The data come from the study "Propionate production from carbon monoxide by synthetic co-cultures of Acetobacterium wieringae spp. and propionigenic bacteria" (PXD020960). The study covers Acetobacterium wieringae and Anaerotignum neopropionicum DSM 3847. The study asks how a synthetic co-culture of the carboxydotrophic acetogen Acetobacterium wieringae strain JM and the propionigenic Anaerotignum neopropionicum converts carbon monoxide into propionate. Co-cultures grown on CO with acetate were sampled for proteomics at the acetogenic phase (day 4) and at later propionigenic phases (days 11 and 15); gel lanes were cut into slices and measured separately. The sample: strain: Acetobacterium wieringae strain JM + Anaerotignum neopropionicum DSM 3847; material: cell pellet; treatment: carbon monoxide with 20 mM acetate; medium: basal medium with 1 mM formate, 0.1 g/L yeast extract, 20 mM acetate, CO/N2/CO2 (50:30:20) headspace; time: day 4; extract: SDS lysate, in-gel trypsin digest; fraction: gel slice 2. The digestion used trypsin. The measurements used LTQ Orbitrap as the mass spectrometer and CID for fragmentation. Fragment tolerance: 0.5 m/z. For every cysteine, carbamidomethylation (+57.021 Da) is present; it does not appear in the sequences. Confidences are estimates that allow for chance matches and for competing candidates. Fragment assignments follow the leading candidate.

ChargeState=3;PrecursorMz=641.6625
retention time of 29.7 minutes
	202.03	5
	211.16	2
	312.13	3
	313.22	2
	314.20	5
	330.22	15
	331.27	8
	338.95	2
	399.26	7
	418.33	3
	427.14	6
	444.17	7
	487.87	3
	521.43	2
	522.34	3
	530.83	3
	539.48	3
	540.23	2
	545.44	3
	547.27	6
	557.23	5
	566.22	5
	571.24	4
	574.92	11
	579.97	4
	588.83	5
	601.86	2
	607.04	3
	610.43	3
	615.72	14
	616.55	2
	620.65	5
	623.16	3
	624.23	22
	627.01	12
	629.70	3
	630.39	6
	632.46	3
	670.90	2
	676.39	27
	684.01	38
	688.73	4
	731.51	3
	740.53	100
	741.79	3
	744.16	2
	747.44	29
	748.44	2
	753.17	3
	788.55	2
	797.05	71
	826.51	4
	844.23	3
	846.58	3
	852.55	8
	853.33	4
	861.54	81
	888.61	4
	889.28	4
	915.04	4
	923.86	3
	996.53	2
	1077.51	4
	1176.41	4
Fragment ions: 331.27 is y(3), 547.27 is y(5), 676.39 is y(6), 747.44 is y(7), 846.58 is y(8), 487.87 is y(9)^2, 545.44 is y(10)^2, 627.01 is y(11)^2, 684.01 is y(12)^2, 740.53 is y(13)^2, 861.54 is y(15)^2, 574.92 is y(15)^3, 202.03 is b(2), 444.17 is b(4), 557.23 is b(5), 1077.51 is b(9), 588.83 is b(10)^2, 624.23 is b(11)^2, 427.14 is b(4)-NH3, 540.23 is b(5)-NH3, 615.72 is b(11)-H2O^2 or b(11)-NH3^2, 797.05 is y(14)^2 or b(14)^2, 748.44 is y(7) iso1
Leading candidate: SNEILNYDKVAEESLAK - 0.99
Modifications: none
Calculated mass: 1921.9633 Da
Share of listed intensity explained: 75%
Bonds covered: 11 of 16
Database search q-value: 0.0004
Order taken from the database: S1-N2, E3-I4, E13-S14, L15-K17